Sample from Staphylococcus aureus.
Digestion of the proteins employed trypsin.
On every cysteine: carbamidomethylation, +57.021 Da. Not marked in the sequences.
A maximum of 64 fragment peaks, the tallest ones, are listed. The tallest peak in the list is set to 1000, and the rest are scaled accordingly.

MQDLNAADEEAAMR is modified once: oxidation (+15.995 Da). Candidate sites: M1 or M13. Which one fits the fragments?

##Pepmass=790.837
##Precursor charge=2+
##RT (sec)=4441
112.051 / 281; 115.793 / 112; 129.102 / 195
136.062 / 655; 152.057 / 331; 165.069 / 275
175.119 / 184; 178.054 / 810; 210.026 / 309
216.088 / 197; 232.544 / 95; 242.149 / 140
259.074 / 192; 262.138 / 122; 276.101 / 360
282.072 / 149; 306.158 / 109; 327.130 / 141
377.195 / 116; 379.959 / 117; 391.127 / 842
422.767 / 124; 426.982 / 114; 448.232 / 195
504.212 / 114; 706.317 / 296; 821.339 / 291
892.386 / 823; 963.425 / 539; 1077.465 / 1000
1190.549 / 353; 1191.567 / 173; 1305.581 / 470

Placement on M1 fits b3 at 391.127, y8 at 892.386 and y10 at 1077.465; placement on M13 does not. Result: site M1, M[+15.9949]QDLNAADEEAAMR.

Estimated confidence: 99%
Peak annotations: y1 at 175.119, b2-NH3 at 259.074, b2 at 276.101, y2 at 306.158, b3-CH4SO at 327.130, y3 at 377.195, b3 at 391.127, y4 at 448.232, b4 at 504.212, y6 at 706.317, y7 at 821.339, y8 at 892.386, y9 at 963.425, y10 at 1077.465, y11 at 1190.549, y12 at 1305.581